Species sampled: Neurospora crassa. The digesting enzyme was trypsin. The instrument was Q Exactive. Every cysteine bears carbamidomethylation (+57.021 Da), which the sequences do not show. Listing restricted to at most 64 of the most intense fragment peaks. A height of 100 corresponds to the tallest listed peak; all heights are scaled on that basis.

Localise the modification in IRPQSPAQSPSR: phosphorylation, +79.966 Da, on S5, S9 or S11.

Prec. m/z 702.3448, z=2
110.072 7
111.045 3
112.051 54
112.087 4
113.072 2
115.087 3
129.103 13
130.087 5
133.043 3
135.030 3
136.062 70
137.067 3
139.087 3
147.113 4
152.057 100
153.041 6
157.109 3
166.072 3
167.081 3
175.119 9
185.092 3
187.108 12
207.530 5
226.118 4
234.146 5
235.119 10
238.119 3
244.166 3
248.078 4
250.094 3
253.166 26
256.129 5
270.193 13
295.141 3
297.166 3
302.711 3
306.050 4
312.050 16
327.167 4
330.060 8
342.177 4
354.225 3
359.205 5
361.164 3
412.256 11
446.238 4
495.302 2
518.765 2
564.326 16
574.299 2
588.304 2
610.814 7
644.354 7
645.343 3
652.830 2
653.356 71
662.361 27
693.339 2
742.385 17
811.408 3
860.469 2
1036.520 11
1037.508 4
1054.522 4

S5 accounts for y4 at 446.238, y6 at 645.343 and y7 at 742.385, which S9 cannot do. It is S5, and not S11, that fits y3 at 359.205, y4 at 446.238 and y7 at 742.385. IRPQS[Phospho]PAQSPSR, modified at S5.

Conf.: very high, 99%
Peak assignments:
  112.087 immonium R-NH3
  157.109 y1-H2O
  175.119 y1
  253.166 b2-NH3
  270.193 b2
  342.177 y3-NH3
  359.205 y3
  446.238 y4
  495.302 b4
  518.765 y10-H3PO4²⁺
  564.326 b5-H3PO4
  574.299 y5
  645.343 y6
  653.356 precursor-H3PO4²⁺
  693.339 precursor-H2O²⁺
  742.385 y7
  811.408 y8-H3PO4
  860.469 b8-H3PO4
  1036.520 y10-H3PO4